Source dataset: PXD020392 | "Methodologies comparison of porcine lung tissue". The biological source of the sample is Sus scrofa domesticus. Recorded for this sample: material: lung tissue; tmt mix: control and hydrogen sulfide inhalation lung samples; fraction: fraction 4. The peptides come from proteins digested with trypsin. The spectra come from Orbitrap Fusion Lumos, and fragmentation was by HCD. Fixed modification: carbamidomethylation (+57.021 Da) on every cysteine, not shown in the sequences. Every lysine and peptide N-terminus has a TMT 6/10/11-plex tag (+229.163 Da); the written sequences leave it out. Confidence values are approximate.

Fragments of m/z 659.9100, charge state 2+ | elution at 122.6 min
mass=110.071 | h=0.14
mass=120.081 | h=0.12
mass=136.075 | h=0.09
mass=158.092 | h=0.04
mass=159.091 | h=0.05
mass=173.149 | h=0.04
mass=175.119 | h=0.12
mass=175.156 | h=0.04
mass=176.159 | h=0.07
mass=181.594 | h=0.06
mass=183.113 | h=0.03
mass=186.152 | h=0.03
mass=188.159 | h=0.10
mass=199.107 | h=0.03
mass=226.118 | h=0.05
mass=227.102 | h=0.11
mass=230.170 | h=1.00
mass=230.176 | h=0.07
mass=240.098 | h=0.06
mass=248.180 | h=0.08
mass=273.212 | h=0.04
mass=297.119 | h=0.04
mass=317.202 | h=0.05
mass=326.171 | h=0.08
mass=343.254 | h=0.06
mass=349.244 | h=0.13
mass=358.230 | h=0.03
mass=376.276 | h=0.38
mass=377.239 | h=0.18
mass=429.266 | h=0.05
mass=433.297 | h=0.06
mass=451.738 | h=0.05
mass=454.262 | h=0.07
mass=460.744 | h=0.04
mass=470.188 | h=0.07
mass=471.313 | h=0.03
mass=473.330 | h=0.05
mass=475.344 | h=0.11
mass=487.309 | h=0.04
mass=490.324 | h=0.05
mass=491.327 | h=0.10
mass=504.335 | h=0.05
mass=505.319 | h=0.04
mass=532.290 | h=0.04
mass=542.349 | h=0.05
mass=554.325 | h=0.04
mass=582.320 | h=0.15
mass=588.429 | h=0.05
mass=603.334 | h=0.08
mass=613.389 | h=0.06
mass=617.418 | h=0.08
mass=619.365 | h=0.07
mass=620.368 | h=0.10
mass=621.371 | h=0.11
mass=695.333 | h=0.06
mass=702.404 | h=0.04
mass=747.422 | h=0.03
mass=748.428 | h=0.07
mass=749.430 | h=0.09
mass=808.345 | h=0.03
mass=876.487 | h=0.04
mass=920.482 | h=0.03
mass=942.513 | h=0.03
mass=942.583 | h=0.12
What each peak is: 376.276 = y1 +K, 504.335 = y2 +Q, 617.418 = y3 +L, 942.583 = y6 +PEV, 377.239 = b1 +F, 603.334 = b3 +PE, 702.404 = b4 +V, 487.309 = y2-NH3, 349.244 = a1, 326.171 = int(PEV), 120.081 = F immonium, 230.170 = intact tag
ID: FPEVLQK
Probability: 0.95
Could also be: none
Modifications: only the fixed ones; Elemental formula: C57[13C]8H105N11[15N]2O15; Monoisotopic mass: 1317.8062 Da; Matched intensity: 42%; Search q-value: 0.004; Residues the ladder does not order: P2-E3